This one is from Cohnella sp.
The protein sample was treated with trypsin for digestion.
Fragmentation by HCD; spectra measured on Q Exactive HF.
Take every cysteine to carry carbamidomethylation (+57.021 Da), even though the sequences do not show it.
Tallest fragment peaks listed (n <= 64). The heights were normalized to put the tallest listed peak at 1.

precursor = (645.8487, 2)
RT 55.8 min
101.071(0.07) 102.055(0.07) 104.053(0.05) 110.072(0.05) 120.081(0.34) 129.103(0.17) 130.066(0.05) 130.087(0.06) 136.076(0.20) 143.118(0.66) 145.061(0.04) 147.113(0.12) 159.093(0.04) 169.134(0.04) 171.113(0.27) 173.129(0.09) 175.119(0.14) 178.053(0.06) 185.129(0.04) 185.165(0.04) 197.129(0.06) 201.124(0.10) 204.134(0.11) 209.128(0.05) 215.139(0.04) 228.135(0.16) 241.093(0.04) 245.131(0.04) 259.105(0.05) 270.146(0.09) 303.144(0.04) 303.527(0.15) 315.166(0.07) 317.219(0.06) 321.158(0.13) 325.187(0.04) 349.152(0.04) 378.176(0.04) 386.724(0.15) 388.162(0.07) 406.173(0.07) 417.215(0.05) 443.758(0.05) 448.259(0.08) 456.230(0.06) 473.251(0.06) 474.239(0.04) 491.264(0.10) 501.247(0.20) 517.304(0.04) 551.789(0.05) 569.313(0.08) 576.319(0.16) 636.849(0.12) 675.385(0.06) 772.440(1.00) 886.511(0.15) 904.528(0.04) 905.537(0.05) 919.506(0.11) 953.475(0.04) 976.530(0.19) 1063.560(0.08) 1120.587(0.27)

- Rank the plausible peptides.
  GIGSGFPVGAMLGK (confidence 99%)

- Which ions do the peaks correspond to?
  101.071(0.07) [none] 102.055(0.07) [none] 104.053(0.05) [immonium M] 110.072(0.05) [none] 120.081(0.34) [immonium F] 129.103(0.17) [y1-H2O] 130.066(0.05) [none] 130.087(0.06) [y1-NH3] 136.076(0.20) [none] 143.118(0.66) [a2] 145.061(0.04) [int GS] 147.113(0.12) [y1] 159.093(0.04) [none] 169.134(0.04) [int PV-CO] 171.113(0.27) [b2] 173.129(0.09) [none] 175.119(0.14) [none] 178.053(0.06) [none] 185.129(0.04) [none] 185.165(0.04) [none] 197.129(0.06) [int PV] 201.124(0.10) [none] 204.134(0.11) [y2] 209.128(0.05) [none] 215.139(0.04) [none] 228.135(0.16) [b3] 241.093(0.04) [none] 245.131(0.04) [int FP] 259.105(0.05) [none] 270.146(0.09) [none] 303.144(0.04) [none] 303.527(0.15) [none] 315.166(0.07) [b4] 317.219(0.06) [y3] 321.158(0.13) [none] 325.187(0.04) [int PVGA] 349.152(0.04) [int GSGF] 378.176(0.04) [none] 386.724(0.15) [y8^2+] 388.162(0.07) [none] 406.173(0.07) [none] 417.215(0.05) [none] 443.758(0.05) [none] 448.259(0.08) [y4] 456.230(0.06) [int PVGAM] 473.251(0.06) [none] 474.239(0.04) [none] 491.264(0.10) [none] 501.247(0.20) [b6-H2O] 517.304(0.04) [none] 551.789(0.05) [y12-H2O^2+] 569.313(0.08) [int PVGAML] 576.319(0.16) [y6] 636.849(0.12) [parent-H2O^2+] 675.385(0.06) [y7] 772.440(1.00) [y8] 886.511(0.15) [none] 904.528(0.04) [none] 905.537(0.05) [none] 919.506(0.11) [y9] 953.475(0.04) [none] 976.530(0.19) [y10] 1063.560(0.08) [y11] 1120.587(0.27) [y12]

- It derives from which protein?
  Acetylornithine aminotransferase (argD, A0ABT6TVM3, Cohnella hashimotonis), residues 243 to 256.

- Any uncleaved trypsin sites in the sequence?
  Missed sites: 0.

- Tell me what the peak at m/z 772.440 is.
  The ion y8 accounts for m/z 772.440: the last 8 residues (PVGAMLGK), charge 1+.